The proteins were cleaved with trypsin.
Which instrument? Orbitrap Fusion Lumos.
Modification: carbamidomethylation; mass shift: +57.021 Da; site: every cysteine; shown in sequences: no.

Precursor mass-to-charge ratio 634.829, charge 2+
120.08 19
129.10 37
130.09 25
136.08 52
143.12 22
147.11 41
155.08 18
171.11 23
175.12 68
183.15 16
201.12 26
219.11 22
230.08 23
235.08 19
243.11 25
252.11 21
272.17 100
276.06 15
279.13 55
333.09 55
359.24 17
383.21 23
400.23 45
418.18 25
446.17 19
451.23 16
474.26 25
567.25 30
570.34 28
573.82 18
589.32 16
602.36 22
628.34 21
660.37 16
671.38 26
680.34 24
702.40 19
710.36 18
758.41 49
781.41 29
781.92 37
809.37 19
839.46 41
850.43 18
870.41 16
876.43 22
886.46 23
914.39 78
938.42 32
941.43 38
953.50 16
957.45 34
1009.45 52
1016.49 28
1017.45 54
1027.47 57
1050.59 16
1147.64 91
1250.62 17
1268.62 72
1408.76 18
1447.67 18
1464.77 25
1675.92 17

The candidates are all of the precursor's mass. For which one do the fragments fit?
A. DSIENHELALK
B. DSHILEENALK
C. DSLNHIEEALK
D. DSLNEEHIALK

Selected: C, DSLNHIEEALK.

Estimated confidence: firm, 99%
Fragment matches: 129.10 = y1-H2O | 130.09 = y1-NH3 | 147.11 = y1 | 567.25 = b5 | 589.32 = y5 | 680.34 = b6 | 702.40 = y6 | 809.37 = b7 | 839.46 = y7 | 938.42 = b8 | 953.50 = y8 | 1009.45 = b9